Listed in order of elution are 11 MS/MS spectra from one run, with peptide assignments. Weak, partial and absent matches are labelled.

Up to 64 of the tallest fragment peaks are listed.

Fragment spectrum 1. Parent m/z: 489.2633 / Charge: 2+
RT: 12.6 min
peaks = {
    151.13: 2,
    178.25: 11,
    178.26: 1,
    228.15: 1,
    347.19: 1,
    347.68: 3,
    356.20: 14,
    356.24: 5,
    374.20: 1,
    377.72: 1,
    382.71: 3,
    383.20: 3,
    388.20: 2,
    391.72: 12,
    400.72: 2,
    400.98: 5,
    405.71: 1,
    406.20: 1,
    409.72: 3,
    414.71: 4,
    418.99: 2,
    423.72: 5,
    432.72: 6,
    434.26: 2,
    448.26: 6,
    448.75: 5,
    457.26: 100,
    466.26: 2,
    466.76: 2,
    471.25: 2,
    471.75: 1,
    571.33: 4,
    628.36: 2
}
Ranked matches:
1) RAKSQGM(+15.99)AL 90%
Assignments:
228.15 b2+
356.24 b3+
571.33 b5+
628.36 b6+
388.20 b7++
423.72 b8++
471.25 y5-CH4SO+
414.71 b8-H2O++
457.26 precursor-CH4SO++

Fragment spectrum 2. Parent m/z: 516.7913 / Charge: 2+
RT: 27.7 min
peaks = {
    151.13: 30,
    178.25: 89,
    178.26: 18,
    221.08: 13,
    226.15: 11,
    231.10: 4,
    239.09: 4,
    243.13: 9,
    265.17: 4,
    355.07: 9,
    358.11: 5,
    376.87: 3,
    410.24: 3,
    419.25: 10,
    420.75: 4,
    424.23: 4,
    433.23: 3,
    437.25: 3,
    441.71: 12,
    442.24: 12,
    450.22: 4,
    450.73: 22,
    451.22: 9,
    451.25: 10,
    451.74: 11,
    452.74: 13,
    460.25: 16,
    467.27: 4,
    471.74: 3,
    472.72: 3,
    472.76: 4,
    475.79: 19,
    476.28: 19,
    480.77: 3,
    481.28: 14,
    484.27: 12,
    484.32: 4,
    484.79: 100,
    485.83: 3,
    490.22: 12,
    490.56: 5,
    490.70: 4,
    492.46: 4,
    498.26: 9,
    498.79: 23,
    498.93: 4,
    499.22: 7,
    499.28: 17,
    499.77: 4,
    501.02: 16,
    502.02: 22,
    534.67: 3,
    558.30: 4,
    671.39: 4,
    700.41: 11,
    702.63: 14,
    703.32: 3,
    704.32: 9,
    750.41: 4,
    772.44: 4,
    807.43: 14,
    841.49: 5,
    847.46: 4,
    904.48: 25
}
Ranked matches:
1) KPGM(+15.99)KLTEL 90%
Assignments:
750.41 y6+
807.43 y7+
904.48 y8+
452.74 y8++
226.15 b2+
558.30 b5+
671.39 b6+
772.44 b7+
451.25 b8++
243.13 y2-H2O+
420.75 y8-CH4SO++
265.17 b3-H2O+
442.24 b8-H2O++
484.79 precursor-CH4SO++

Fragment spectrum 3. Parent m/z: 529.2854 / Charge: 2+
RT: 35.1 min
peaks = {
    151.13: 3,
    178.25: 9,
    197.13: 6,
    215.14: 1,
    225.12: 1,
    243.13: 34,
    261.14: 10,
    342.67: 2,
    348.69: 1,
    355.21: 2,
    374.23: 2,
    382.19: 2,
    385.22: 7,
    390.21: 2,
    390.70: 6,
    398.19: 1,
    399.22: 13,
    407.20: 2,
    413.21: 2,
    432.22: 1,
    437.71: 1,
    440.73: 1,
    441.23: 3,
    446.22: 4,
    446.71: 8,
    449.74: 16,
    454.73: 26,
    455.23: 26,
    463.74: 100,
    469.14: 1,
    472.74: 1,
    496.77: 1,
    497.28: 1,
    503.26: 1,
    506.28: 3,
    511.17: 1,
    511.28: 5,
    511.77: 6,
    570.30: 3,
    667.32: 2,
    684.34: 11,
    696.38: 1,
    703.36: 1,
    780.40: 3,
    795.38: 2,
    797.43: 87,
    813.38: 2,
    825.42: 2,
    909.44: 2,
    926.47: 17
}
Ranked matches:
1) TPRTNNIEL 99%
Assignments:
261.14 y2+
374.23 y3+
703.36 y6+
355.21 b3+
570.30 b5+
684.34 b6+
342.67 b6++
797.43 b7+
399.22 b7++
926.47 b8+
463.74 b8++
243.13 y2-H2O+
667.32 b6-NH3+
780.40 b7-NH3+
390.21 b7-H2O++
390.70 b7-NH3++
909.44 b8-NH3+
454.73 b8-H2O++
455.23 b8-NH3++
696.38 int PRTNNI

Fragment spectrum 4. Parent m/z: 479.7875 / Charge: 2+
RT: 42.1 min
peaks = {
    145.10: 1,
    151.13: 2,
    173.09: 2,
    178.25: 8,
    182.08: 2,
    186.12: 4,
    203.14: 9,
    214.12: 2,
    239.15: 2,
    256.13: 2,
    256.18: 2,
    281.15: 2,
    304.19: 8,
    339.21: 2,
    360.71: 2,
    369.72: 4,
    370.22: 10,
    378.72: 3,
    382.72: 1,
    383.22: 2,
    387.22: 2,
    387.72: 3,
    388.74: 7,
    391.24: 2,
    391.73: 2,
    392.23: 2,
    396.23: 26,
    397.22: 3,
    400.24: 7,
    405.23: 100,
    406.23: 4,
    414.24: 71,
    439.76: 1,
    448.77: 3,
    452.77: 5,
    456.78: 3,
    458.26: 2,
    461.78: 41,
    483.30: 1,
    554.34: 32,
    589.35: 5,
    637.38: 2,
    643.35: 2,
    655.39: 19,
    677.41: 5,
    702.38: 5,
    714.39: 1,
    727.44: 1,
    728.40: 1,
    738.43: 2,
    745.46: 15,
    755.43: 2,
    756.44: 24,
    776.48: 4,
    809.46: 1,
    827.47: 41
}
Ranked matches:
1) NVRIATTAL 99%
Assignments:
203.14 y2+
304.19 y3+
405.23 y4+
589.35 y6+
745.46 y7+
214.12 b2+
370.22 b3+
483.30 b4+
554.34 b5+
655.39 b6+
756.44 b7+
378.72 b7++
827.47 b8+
414.24 b8++
387.22 y4-H2O+
458.26 y5-H2O+
727.44 y7-H2O+
637.38 b6-H2O+
738.43 b7-H2O+
369.72 b7-H2O++
809.46 b8-H2O+
186.12 a2+
145.10 int AT-CO
173.09 int AT
256.18 int VR

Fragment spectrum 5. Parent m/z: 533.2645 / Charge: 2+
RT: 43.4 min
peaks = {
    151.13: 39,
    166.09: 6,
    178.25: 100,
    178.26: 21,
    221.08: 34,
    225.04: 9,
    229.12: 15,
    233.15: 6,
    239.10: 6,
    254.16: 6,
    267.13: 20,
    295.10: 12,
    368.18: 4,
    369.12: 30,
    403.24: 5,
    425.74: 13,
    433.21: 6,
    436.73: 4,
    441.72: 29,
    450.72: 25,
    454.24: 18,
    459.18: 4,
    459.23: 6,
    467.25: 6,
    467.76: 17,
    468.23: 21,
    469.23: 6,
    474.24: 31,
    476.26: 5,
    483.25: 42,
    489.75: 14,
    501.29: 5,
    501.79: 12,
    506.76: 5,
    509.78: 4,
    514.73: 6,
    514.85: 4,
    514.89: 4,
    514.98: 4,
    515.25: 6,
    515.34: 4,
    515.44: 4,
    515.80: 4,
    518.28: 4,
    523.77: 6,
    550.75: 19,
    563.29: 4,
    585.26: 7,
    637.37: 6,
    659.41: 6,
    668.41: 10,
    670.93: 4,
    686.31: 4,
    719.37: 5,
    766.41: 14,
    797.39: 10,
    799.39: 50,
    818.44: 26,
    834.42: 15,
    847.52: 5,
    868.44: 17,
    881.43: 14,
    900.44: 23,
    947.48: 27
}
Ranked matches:
1) SPDERTLTF 99%
Assignments:
166.09 y1+
267.13 y2+
637.37 y5+
766.41 y6+
881.43 y7+
489.75 y8++
585.26 b5+
686.31 b6+
799.39 b7+
900.44 b8+
450.72 b8++
441.72 b8-H2O++

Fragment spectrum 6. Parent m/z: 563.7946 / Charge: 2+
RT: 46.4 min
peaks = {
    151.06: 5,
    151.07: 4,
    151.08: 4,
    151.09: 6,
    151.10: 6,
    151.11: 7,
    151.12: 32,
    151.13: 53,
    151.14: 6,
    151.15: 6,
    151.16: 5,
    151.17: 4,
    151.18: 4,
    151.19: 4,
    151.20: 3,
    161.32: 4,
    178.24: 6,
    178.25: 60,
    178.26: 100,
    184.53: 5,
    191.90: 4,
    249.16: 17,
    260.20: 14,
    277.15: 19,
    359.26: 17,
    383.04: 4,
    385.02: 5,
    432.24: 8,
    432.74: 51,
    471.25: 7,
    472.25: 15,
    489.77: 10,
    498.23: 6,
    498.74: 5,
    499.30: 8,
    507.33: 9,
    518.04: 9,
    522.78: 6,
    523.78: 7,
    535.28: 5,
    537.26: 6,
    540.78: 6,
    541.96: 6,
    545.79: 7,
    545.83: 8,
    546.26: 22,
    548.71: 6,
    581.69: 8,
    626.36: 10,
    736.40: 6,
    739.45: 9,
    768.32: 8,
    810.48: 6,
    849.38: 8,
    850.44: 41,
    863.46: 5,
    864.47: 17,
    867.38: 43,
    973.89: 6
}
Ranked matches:
1) YLTQM(+15.99)DVKL 90%
Assignments:
260.20 y2+
359.26 y3+
850.44 y7+
277.15 b2+
768.32 b6+
867.38 b7+
849.38 b7-H2O+
249.16 a2+

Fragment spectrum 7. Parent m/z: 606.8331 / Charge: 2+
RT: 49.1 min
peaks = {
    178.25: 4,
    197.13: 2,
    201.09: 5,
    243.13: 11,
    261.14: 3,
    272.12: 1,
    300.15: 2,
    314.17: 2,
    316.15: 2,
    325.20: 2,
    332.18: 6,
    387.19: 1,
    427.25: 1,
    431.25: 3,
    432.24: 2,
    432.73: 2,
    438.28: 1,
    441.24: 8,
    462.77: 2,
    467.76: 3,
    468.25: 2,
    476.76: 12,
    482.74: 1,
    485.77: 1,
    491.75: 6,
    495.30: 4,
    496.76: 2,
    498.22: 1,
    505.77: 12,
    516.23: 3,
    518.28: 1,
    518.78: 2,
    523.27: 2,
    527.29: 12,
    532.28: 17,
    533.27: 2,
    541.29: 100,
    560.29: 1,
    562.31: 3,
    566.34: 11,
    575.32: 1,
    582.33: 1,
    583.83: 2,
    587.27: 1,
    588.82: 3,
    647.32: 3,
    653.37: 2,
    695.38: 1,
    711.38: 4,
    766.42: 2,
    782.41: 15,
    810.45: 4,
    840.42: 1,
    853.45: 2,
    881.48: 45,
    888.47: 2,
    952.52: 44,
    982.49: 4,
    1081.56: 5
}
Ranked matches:
1) APRLQSEVAEL 99%
Assignments:
261.14 y2+
332.18 y3+
431.25 y4+
560.29 y5+
647.32 y6+
888.47 y8+
325.20 b3+
438.28 b4+
566.34 b5+
653.37 b6+
782.41 b7+
881.48 b8+
441.24 b8++
952.52 b9+
476.76 b9++
1081.56 b10+
541.29 b10++
243.13 y2-H2O+
314.17 y3-H2O+
562.31 y10-H2O++
432.24 b8-H2O++
432.73 b8-NH3++
467.76 b9-H2O++
468.25 b9-NH3++
532.28 b10-H2O++
201.09 int AE
300.15 int EVA
316.15 int SEV
387.19 int SEVA
495.30 int PRLQ
582.33 int PRLQS
711.38 int PRLQSE

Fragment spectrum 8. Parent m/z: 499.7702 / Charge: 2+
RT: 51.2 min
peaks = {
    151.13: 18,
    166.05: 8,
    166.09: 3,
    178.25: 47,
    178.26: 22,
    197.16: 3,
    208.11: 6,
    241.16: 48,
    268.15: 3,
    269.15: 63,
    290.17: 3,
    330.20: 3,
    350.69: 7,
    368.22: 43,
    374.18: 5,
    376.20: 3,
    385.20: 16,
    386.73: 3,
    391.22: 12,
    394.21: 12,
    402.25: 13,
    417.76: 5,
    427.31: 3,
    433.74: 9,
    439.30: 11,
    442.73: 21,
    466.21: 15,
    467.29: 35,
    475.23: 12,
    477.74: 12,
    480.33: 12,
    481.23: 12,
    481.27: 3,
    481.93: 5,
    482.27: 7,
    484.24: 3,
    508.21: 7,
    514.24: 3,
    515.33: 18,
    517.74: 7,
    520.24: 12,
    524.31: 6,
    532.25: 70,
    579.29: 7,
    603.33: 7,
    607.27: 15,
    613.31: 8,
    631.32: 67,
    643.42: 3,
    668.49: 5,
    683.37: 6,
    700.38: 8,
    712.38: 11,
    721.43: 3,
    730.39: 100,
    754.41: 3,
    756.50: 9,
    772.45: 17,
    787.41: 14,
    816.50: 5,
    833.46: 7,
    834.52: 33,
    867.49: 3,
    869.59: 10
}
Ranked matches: no confident match

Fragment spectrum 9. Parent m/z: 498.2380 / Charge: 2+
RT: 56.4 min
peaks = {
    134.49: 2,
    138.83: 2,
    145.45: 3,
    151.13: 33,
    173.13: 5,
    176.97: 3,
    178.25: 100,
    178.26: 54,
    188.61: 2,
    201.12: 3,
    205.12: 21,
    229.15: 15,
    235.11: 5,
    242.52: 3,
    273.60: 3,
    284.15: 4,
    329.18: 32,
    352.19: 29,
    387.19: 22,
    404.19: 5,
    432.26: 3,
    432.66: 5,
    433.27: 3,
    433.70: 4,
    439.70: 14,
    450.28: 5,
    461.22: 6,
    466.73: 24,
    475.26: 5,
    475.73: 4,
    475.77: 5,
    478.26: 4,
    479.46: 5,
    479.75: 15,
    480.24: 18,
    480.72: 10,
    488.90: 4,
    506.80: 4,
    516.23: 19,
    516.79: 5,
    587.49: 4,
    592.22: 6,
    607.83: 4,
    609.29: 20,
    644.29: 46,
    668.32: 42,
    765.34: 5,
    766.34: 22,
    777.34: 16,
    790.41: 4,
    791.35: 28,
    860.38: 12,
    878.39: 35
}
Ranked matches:
1) SLGEEQFSV 99%
Assignments:
205.12 y2+
352.19 y3+
480.24 y4+
609.29 y5+
201.12 b2+
387.19 b4+
516.23 b5+
644.29 b6+
791.35 b7+
878.39 b8+
777.34 y7-H2O+
860.38 b8-H2O+
173.13 a2+

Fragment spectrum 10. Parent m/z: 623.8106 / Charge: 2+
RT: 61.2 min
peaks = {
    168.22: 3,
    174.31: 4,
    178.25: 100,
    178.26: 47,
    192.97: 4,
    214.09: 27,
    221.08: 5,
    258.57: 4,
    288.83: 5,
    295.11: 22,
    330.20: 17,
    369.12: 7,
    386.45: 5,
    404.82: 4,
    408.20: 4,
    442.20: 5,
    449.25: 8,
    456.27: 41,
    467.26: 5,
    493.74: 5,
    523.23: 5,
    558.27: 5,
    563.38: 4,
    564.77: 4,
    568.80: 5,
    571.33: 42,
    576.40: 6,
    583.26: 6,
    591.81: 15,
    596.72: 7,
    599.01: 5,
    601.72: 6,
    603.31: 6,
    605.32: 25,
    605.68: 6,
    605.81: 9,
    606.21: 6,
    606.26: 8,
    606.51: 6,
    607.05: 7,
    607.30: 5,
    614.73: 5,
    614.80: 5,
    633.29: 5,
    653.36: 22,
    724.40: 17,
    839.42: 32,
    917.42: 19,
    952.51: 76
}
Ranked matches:
1) FM(+15.99)IDASVHPTL 99%
Assignments:
330.20 y3+
467.26 y4+
653.36 y6+
724.40 y7+
839.42 y8+
952.51 y9+
295.11 b2+
408.20 b3+
523.23 b4+
917.42 b8+
558.27 b10++
449.25 y4-H2O+
591.81 precursor-CH4SO++
614.80 precursor-H2O++

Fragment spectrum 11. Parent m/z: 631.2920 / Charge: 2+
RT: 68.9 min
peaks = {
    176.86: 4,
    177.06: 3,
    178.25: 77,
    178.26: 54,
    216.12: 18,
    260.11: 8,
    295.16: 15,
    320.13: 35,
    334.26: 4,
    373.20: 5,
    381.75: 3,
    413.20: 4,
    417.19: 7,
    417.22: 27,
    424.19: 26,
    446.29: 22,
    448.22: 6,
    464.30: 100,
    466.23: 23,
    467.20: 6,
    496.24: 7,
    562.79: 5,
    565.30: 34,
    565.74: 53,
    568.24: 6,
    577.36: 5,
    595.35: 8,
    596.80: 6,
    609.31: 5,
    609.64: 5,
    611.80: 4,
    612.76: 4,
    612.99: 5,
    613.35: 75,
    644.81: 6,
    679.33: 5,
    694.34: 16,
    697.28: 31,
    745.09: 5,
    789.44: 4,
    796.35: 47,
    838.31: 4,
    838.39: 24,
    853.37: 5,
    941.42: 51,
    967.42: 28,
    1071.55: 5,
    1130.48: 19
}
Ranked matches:
1) YM(+15.99)IGSEVGNYL 99%
Assignments:
295.16 y2+
466.23 y4+
565.30 y5+
694.34 y6+
838.39 y8+
424.19 b3+
568.24 b5+
697.28 b6+
796.35 b7+
853.37 b8+
967.42 b9+
1130.48 b10+
448.22 y4-H2O+

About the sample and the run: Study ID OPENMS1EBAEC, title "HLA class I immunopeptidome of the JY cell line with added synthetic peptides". Species of origin: Homo sapiens. Conditions of this sample: strain: JY cell line. Peptides analyzed as is, no protease digest. The fragmentation method was CID.